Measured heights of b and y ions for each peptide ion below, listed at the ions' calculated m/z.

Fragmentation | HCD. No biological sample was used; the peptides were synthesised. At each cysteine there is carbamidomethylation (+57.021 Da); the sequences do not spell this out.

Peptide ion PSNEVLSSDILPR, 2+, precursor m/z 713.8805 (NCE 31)
175.119: 0.11 = y1
185.092: 0.19 = b2
272.172: 0.26 = y2
299.135: 0.20 = b3
385.256: 0.09 = y3
428.178: 0.61 = b4
498.340: 0.26 = y4
500.295: 0.03 = y9^2+
527.246: 0.36 = b5
613.367: 0.11 = y5
640.330: 0.11 = b6
700.399: 0.21 = y6
727.362: 0.04 = b7
787.431: 0.72 = y7
900.515: 1.00 = y8
929.421: 0.05 = b9
999.583: 0.35 = y9
1042.505: 0.04 = b10
1128.626: 0.13 = y10
1242.669: 0.15 = y11
1329.701: 0.16 = y12

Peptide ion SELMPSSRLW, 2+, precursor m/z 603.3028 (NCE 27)
205.097: 0.03 = y1
217.082: 0.29 = b2
318.181: 0.01 = y2
330.166: 0.61 = b3
373.203: 0.15 = y6^2+
438.723: 0.04 = y7^2+
444.716: 0.01 = b8^2+
461.206: 0.05 = b4
474.282: 0.01 = y3
495.265: 0.01 = y8^2+
501.258: 0.01 = b9^2+
558.259: 0.01 = b5
561.314: 0.01 = y4
648.346: 0.03 = y5
745.399: 1.00 = y6
876.440: 0.14 = y7
888.424: 0.01 = b8
989.524: 0.07 = y8
1001.508: 0.02 = b9

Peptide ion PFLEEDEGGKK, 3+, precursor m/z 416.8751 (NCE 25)
147.113: 0.17 = y1
195.129: 0.21 = y4^2+
245.128: 0.43 = b2
259.650: 0.25 = y5^2+
275.208: 0.03 = y2
317.164: 0.19 = y6^2+
332.229: 0.11 = y3
358.213: 0.33 = b3
381.685: 0.07 = y7^2+
389.251: 1.00 = y4
446.206: 0.08 = y8^2+
487.255: 0.45 = b4
502.748: 0.91 = y9^2+
518.293: 0.36 = y5
576.283: 0.72 = y10^2+
616.298: 0.30 = b5
633.320: 0.26 = y6
731.325: 0.57 = b6
762.363: 0.22 = y7
891.405: 0.23 = y8
1004.490: 0.03 = y9

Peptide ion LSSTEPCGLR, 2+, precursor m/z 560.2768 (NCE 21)
175.119: 0.03 = y1
201.123: 0.30 = b2
288.155: 0.02 = b3
288.203: 0.01 = y2
301.658: 0.03 = y5^2+
345.224: 0.03 = y3
366.179: 0.02 = y6^2+
389.203: 0.04 = b4
416.703: 0.02 = y7^2+
460.219: 0.25 = y8^2+
503.735: 0.10 = y9^2+
505.255: 0.02 = y4
518.246: 0.26 = b5
602.308: 1.00 = y5
615.298: 0.01 = b6
731.350: 0.18 = y6
775.329: 0.01 = b7
832.398: 0.15 = y7
919.430: 0.40 = y8
945.435: 0.01 = b9
1006.462: 0.15 = y9

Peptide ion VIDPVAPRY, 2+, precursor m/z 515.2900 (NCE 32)
182.081: 0.11 = y1
213.160: 0.15 = b2
328.187: 0.08 = b3
351.700: 0.26 = y6^2+
409.214: 0.01 = y7^2+
425.239: 0.01 = b4
435.235: 0.11 = y3
506.272: 0.23 = y4
605.341: 0.14 = y5
702.393: 1.00 = y6
817.420: 0.45 = y7
930.504: 0.03 = y8

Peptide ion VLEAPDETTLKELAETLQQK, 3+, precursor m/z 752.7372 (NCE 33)
147.113: 0.09 = y1
213.160: 1.00 = b2
275.171: 0.15 = y2
342.202: 0.37 = b3
403.230: 0.12 = y3
413.239: 0.08 = b4
516.314: 0.09 = y4
594.335: 0.04 = y10^2+
617.362: 0.19 = y5
650.877: 0.02 = y11^2+
701.401: 0.03 = y12^2+
746.404: 0.14 = y6
751.925: 0.07 = y13^2+
816.446: 0.13 = y14^2+
817.441: 0.23 = y7
873.960: 0.07 = y15^2+
922.486: 0.88 = y16^2+
930.525: 0.14 = y8
958.005: 0.41 = y17^2+
1022.526: 0.55 = y18^2+
1059.568: 0.17 = y9
1079.068: 0.10 = y19^2+
1187.663: 0.16 = y10
1300.747: 0.07 = y11
1401.795: 0.07 = y12
1502.842: 0.04 = y13

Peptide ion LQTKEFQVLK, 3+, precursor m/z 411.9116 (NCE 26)
147.113: 0.36 = y1
242.150: 0.27 = b2
260.197: 0.28 = y2
317.700: 0.01 = y5^2+
343.198: 0.02 = b3
359.265: 0.16 = y3
374.205: 0.01 = b6^2+
438.235: 0.04 = b7^2+
446.269: 0.19 = y7^2+
487.324: 0.10 = y4
496.792: 1.00 = y8^2+
544.311: 0.08 = b9^2+
560.822: 0.32 = y9^2+
600.335: 0.03 = b5
634.392: 0.24 = y5
747.404: 0.02 = b6
763.435: 0.60 = y6
875.462: 0.06 = b7
891.530: 0.09 = y7
974.531: 0.04 = b8
992.578: 0.01 = y8

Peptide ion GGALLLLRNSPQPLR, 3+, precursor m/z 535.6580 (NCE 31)
115.050: 0.01 = b2
175.119: 0.04 = y1
186.087: 0.15 = b3
193.132: 0.01 = y3^2+
299.171: 0.13 = b4
305.687: 0.03 = y5^2+
385.256: 0.07 = y3
412.255: 0.06 = b5
484.275: 0.08 = y8^2+
513.314: 0.02 = y4
525.340: 0.02 = b6
540.817: 0.32 = y9^2+
597.359: 0.79 = y10^2+
610.367: 0.11 = y5
653.901: 1.00 = y11^2+
697.399: 0.03 = y6
710.443: 0.23 = y12^2+
745.962: 0.06 = y13^2+
811.442: 0.04 = y7
995.600: 0.02 = b10